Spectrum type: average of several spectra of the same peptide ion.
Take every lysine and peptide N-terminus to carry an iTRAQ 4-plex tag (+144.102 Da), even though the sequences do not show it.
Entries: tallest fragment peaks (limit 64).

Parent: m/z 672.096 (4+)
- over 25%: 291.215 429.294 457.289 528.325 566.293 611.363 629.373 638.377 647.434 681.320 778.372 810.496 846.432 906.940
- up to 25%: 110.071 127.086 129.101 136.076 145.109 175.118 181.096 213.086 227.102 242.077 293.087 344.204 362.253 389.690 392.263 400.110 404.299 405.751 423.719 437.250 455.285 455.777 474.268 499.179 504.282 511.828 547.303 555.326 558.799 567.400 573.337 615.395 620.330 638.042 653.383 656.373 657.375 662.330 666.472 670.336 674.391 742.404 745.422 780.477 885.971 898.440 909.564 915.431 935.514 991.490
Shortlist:
1. AAGLATMIGIMRPDIDHPDEYVR - confident, 99%
Mods: only the fixed ones
Molecular formula: C114[13C]3H189N32[15N]O35S2
Theoretical neutral mass: 2684.3536 Da
Matched intensity: 46%
Cleavages seen: 11 of 22
Residues whose order the peaks leave open: A1-G3, M7-I8, G9-D16, Y21-V22
Ions assigned: imm H 110.07, imm Y 136.08, whole tag 145.11, y1 175.12, internal PD 213.09, b3 344.20, y6++ 389.69, a4 429.29, y3 437.25, b4 457.29, b5 528.33, y4 566.29, b6-H2O 611.36, b6 629.37, y5 681.32, b7-H2O 742.40, y6 778.37, b16++ 885.97, y15++ 906.94, y7 915.43

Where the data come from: The sample derives from Plasmodium falciparum. Acquired with HCD fragmentation.